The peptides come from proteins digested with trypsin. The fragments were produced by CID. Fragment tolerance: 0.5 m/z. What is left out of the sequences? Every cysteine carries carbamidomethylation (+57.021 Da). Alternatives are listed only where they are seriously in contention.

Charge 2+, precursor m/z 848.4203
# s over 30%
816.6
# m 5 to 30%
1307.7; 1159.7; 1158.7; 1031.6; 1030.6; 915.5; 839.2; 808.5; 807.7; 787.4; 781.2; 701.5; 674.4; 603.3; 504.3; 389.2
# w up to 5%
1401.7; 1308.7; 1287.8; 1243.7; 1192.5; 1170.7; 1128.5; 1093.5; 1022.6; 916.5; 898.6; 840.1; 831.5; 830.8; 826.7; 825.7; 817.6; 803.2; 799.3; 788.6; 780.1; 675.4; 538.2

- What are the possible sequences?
  M[+15.9949]FNEKDQLAVDTLR
Match probability: 99%
Alternative assignments: none in contention

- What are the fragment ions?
  y3 at 389.2, y4 at 504.3, b4 at 538.2, y5 at 603.3, y6 at 674.4, y6 isotope at 675.4, y12++ at 701.5, b6 at 781.2, y7 at 787.4, y7 isotope at 788.6, y8 at 915.5, y8 isotope at 916.5, b8 at 1022.6, y9 at 1030.6, y9 isotope at 1031.6, b9 at 1093.5, y10 at 1158.7, y10 isotope at 1159.7, b10 at 1192.5, y11 at 1287.8, b11 at 1307.7, b11 isotope at 1308.7, y12 at 1401.7

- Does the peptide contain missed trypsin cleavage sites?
  Yes, 1: after K5.